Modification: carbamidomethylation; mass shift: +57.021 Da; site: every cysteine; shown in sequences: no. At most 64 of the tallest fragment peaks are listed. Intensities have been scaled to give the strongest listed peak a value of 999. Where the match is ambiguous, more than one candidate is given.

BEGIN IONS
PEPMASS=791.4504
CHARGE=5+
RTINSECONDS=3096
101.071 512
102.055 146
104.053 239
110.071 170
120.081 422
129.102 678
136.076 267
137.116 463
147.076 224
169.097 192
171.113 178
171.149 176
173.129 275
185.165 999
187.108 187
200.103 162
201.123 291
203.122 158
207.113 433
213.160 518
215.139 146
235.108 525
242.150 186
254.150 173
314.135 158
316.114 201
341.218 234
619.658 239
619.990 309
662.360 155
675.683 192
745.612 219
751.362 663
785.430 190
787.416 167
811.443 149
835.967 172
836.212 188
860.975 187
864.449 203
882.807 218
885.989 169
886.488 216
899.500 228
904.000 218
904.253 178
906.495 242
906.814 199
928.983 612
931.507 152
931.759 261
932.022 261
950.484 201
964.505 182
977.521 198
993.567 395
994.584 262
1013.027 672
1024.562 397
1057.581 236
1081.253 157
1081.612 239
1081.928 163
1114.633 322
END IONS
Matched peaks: 751.362 (y7+), 864.449 (y8+), 977.521 (y9+), 993.567 (y19++), 1024.562 (y31+++), 213.160 (b2+), 341.218 (b3+), 129.102 (y1-H2O+), 185.165 (a2+), 101.071 (immonium Q), 102.055 (immonium E), 136.076 (immonium Y)
Possible sequences:
1. VLQATVVAVGSGSKGKGGEIQPVSVKVGDKVLLPEYGGTK selected as M+1 (low)
Measured neutral mass: 3952.216 Da (M+1 peak)

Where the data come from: Sample origin: Homo sapiens. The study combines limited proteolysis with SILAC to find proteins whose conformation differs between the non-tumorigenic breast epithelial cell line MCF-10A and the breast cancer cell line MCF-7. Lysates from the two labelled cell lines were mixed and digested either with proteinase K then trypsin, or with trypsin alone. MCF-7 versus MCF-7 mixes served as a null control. Conditions of this sample: strain: MCF-7; material: cell lysate; method: SILAC, Q Exactive; silac pair: MCF-7 vs MCF-7 control. For digestion, trypsin was used. Peptides were fragmented with HCD.